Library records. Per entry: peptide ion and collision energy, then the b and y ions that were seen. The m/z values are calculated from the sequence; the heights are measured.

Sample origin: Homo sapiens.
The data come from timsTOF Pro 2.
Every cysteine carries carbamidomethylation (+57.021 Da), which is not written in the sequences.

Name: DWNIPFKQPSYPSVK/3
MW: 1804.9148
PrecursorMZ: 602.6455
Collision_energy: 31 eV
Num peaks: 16
302.114 37 b2
389.211 62 y7^2
416.156 47 b3
430.266 74 y4
529.241 55 b4
639.348 58 y11^2
680.361 51 y6
695.890 95 y12^2
752.912 78 y13^2
777.414 100 y7
901.457 54 b7
905.473 44 y8
1029.515 36 b8
1033.568 30 y9
1180.636 22 y10
1277.689 63 y11

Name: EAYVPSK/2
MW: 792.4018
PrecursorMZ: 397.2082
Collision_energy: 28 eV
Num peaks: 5
234.145 29 y2
331.198 100 y3
430.266 21 y4
593.329 25 y5
664.366 23 y6

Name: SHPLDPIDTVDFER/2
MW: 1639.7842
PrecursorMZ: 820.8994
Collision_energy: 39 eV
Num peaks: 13
225.098 75 b2
322.151 82 b3
435.235 38 b4
451.230 65 y3
550.262 78 b5
566.257 100 y4
760.399 52 b7
766.373 35 y6
875.426 59 b8
881.400 66 y7
1091.537 66 y9
1206.564 62 y10
1416.701 63 y12

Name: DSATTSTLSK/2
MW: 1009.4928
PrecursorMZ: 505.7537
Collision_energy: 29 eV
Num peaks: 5
234.145 69 y2
535.309 100 y5
636.356 72 y6
737.404 85 y7
808.441 81 y8

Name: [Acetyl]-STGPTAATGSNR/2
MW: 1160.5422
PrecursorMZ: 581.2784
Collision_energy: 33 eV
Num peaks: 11
289.162 24 y2
433.215 20 y4
534.263 100 y5
605.300 68 y6
628.294 21 b7
676.337 69 y7
729.341 20 b8
777.385 64 y8
874.438 12 y9
931.459 10 y10
1032.507 23 y11

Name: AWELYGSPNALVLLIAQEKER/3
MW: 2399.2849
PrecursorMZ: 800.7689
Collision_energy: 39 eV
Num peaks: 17
258.124 100 b2
387.166 55 b3
500.250 73 b4
748.943 56 y13^2
760.395 37 y6
797.470 46 y14^2
807.367 54 b7
840.986 45 y15^2
869.497 86 y16^2
873.479 62 y7
951.028 75 y17^2
986.563 70 y8
1007.570 80 y18^2
1072.092 46 y19^2
1099.647 39 y9
1198.715 12 y10
1311.799 37 y11

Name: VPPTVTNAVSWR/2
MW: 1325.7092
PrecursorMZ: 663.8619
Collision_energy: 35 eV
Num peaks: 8
595.345 61 b6
618.336 51 y5
732.379 62 y6
833.426 98 y7
932.495 10 y8
1033.542 63 y9
1130.595 71 y10
1227.648 100 y11